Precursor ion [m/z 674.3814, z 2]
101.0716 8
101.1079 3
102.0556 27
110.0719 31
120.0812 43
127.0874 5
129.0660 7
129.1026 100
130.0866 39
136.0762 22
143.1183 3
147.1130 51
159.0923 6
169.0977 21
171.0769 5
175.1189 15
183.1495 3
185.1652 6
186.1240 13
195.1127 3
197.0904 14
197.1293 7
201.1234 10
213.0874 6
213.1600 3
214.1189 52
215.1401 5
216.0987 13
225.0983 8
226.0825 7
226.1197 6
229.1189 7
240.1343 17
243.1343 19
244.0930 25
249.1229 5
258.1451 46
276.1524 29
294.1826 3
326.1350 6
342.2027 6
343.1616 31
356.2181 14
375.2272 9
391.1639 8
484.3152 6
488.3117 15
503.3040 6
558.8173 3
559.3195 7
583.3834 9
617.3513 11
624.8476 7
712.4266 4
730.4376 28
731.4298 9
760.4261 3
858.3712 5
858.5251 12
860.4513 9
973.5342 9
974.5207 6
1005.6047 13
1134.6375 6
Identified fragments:
ion	m/z
imm K	101.1079
imm E	102.0556
imm F	120.0812
y1-H2O	129.1026
y1-NH3	130.0866
y1	147.1130
int(LV-CO)	185.1652
a2	186.1240
b2-NH3	197.0904
int(VE-CO)	201.1234
int(LV)	213.1600
b2	214.1189
int(LE-CO)	215.1401
int(NE-CO)	216.0987
int(NE-H2O)	226.0825
int(VE)	229.1189
int(LE)	243.1343
int(NE)	244.0930
y2-H2O	258.1451
y2	276.1524
b3-NH3	326.1350
int(ELV)	342.2027
b3	343.1616
int(LEL)	356.2181
y3	375.2272
int(NEF)	391.1639
int(KLEL)	484.3152
y4	488.3117
y8++	503.3040
y9-H2O++	558.8173
y9-NH3++	559.3195
y5	617.3513
y10++	624.8476
y6-H2O	712.4266
y6	730.4376
y7	858.5251
b7	860.4513
b8	973.5342
y8	1005.6047
y9	1134.6375
ID: VNEFKLELVEK
ID confidence: confident
Also possible: n/a
Modified residues: none; Calculated mass: 1346.7446 Da; Precursor mass error: +2.7 ppm; Bond coverage: 10 of 10; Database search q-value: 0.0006; Protein: Hypoxia-inducible factor 1-alpha (HIF1A, Q16665); Location: 528-538; Neutral mass: 1346.748 Da; Specificity: one end was not made by the enzyme

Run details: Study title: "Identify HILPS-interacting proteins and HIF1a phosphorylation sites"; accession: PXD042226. Sample from Homo sapiens. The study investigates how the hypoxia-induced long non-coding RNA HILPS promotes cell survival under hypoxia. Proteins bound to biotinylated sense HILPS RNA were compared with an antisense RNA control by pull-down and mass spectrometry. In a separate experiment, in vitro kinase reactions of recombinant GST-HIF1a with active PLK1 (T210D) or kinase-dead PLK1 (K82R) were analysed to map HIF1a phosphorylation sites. Conditions of this sample: material: in vitro kinase reaction (recombinant GST-HIF1a); treatment: kinase: PLK1 K82R (kinase-dead control). The peptides result from digestion with trypsin. The instrument was Q Exactive, and the fragmentation method was HCD.